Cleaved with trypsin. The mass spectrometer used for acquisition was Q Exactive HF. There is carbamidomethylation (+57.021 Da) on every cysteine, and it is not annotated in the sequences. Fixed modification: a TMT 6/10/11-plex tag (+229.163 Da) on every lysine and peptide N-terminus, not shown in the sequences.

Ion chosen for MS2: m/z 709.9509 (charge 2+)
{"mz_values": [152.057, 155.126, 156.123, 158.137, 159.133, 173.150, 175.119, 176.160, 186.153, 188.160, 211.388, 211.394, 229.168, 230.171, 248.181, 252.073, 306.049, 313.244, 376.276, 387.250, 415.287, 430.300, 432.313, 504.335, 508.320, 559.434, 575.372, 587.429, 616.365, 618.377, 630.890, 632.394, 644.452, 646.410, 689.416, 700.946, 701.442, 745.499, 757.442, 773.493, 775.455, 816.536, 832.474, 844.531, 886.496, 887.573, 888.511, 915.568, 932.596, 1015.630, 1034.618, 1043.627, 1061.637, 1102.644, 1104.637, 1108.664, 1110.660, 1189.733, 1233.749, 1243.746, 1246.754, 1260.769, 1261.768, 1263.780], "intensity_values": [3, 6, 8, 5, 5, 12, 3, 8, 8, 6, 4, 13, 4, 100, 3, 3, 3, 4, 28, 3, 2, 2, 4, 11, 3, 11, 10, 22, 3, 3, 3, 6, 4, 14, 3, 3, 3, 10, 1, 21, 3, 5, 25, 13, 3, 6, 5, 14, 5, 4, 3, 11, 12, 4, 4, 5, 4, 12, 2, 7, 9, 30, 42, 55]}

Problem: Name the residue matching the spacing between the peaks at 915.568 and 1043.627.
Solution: Gap of 128.059 observed, consistent with residue mass 128.059 for glutamine (Q).

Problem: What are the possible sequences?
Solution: {"KGEAAQK": "99%"}

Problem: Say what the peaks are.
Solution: tag ion at 230.17, y1+ at 376.28, y2+ at 504.34, a1+ at 559.43, y3+ at 575.37, b1+ at 587.43, b2+ at 644.45, y4+ at 646.41, p-H2O++ at 700.95, p-NH3++ at 701.44, a3+ at 745.50, y5-H2O+ at 757.44, b3+ at 773.49, y5+ at 775.46, a4+ at 816.54, y6+ at 832.47, b4+ at 844.53, a5+ at 887.57, b5+ at 915.57, a6+ at 1015.63, b6+ at 1043.63

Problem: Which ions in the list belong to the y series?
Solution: y1, y2, y3, y4, y5 and y6.